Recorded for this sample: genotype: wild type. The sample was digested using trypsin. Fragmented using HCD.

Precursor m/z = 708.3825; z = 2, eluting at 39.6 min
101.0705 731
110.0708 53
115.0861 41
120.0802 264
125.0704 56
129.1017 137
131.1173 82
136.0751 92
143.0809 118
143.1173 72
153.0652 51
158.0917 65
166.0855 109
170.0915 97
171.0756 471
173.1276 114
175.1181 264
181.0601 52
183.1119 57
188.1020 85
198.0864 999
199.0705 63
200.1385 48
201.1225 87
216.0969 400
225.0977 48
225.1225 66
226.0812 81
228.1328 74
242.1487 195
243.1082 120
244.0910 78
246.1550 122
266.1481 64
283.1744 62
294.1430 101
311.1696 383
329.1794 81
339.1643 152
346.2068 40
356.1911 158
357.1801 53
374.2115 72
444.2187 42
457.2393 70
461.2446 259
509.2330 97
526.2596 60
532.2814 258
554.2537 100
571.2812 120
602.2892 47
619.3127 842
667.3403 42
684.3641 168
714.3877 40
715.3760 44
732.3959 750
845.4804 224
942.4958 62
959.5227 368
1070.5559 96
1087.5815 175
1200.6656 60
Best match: [+57.0215]-ASLQNLLSASQAR - fair
Neutral mass: 1414.750 Da
Peak assignments: 101.0705 -> a1 | 158.0917 -> y1-NH3 | 173.1276 -> int. SL-CO | 175.1181 -> y1 | 183.1119 -> int. SL-H2O | 188.1020 -> a2 | 198.0864 -> b2-H2O | 200.1385 -> int. NL-CO | 201.1225 -> int. SL | 216.0969 -> b2 | 228.1328 -> int. NL | 242.1487 -> int. LQ | 243.1082 -> int. QN | 246.1550 -> y2 | 311.1696 -> b3-H2O | 329.1794 -> b3 | 356.1911 -> int. LQN | 374.2115 -> y3 | 444.2187 -> y4-NH3 | 457.2393 -> b4 | 461.2446 -> y4 | 532.2814 -> y5 | 554.2537 -> b5-NH3 | 571.2812 -> b5 | 602.2892 -> y6-NH3 | 619.3127 -> y6 | 667.3403 -> b6-NH3 | 684.3641 -> b6 | 714.3877 -> y7-H2O | 715.3760 -> y7-NH3 | 732.3959 -> y7 | 845.4804 -> y8 | 942.4958 -> y9-NH3 | 959.5227 -> y9 | 1070.5559 -> y10-NH3 | 1087.5815 -> y10 | 1200.6656 -> y11